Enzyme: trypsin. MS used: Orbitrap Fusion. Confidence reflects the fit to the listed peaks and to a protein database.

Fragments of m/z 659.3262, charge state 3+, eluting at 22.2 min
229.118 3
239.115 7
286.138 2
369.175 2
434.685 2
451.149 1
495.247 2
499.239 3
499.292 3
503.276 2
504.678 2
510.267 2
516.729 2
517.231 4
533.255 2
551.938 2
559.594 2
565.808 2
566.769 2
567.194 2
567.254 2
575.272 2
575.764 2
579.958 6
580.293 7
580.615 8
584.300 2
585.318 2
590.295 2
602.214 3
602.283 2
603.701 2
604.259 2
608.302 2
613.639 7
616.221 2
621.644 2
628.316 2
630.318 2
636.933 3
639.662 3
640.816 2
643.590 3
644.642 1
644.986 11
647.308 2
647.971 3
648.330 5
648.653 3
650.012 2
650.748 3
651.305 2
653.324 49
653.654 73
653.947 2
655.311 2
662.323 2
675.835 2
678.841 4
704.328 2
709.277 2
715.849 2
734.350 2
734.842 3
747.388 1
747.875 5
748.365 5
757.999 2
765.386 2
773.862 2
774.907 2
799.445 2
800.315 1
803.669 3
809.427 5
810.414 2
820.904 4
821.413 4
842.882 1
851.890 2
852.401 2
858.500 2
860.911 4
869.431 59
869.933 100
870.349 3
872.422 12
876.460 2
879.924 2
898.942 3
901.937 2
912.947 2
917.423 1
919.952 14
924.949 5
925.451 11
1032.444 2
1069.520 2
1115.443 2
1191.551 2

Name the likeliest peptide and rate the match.
1) HTPFHNNYRPQFYVR 0.99

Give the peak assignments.
mz,ion
869.933,y13 2+ M+1
653.654,precursor-NH3 3+
869.431,y13 2+
653.324,precursor-H2O 3+
919.952,y14 2+
239.115,b2
580.293,y13 3+ M+1
613.639,y14 3+
579.958,y13 3+
809.427,y6
821.413,y12 2+ M+1
678.841,y10 2+
860.911,y13-NH3 2+
820.904,y12 2+
602.283,b5-H2O
575.764,b9-NH3 2+
575.272,b9-H2O 2+
851.890,b13 2+
842.882,b13-H2O 2+
Likely also present: GEVC[Carbamidomethyl]PANWEAGK, 2+, precursor 659.30. Ions: b3 286.138, y5 590.295, y6 704.328, y8 872.422